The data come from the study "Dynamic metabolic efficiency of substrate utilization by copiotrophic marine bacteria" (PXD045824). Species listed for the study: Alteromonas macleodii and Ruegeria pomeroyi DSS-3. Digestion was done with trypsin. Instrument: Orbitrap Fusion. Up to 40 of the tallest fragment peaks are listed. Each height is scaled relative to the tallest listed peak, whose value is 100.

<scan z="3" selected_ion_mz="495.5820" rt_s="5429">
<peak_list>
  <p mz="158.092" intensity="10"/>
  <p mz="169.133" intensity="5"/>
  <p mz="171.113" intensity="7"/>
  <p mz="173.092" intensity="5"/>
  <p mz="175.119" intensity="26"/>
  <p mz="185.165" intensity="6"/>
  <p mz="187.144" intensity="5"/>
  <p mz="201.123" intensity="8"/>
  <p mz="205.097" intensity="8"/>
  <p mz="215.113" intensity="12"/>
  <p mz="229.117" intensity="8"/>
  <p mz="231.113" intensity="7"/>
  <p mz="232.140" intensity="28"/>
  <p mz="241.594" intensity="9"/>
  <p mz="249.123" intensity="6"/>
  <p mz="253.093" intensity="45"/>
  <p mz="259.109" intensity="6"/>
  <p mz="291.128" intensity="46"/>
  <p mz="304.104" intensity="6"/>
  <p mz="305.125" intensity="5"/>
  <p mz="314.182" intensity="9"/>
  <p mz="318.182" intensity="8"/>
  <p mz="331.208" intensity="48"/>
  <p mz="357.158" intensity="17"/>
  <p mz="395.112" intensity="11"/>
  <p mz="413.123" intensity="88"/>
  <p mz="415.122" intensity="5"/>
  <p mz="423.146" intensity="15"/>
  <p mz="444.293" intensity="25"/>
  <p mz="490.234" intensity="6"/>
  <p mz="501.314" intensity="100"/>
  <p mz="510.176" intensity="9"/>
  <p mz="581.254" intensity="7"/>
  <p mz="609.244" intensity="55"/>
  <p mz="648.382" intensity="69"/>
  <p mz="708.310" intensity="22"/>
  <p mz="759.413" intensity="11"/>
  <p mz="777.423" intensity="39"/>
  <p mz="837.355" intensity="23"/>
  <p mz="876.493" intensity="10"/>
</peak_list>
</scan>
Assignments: 501.314 y5, 413.123 b3, 648.382 y6, 609.244 b5, 331.208 y3, 253.093 b2, 777.423 y7, 232.140 y2, 175.119 y1, 444.293 y4, 837.355 b7, 708.310 b6, 357.158 int C[+57.0215]PV, 215.113 y2-NH3, 759.413 y7-H2O, 395.112 b3-H2O, 158.092 y1-NH3, 876.493 y8, 510.176 b4, 314.182 y3-NH3, 229.117 int VE, 201.123 int VE-CO, 205.097 int FG, 318.182 int FGL, 581.254 a5, 171.113 int GL, 305.125 b5²⁺
Putative IDs:
- DHC[+57.0215]PVVEFGLVGR (0.99)
Elemental formula: C65H101N19O19S
Precursor error: -0.0 ppm
Backbone bonds with an ion: 11 of 12
Protein: Succinyl-diaminopimelate desuccinylase (dapE, Q5LN80)
Organism: Ruegeria pomeroyi
Observed mass: 1483.724 Da
Order taken from the database: D1-H2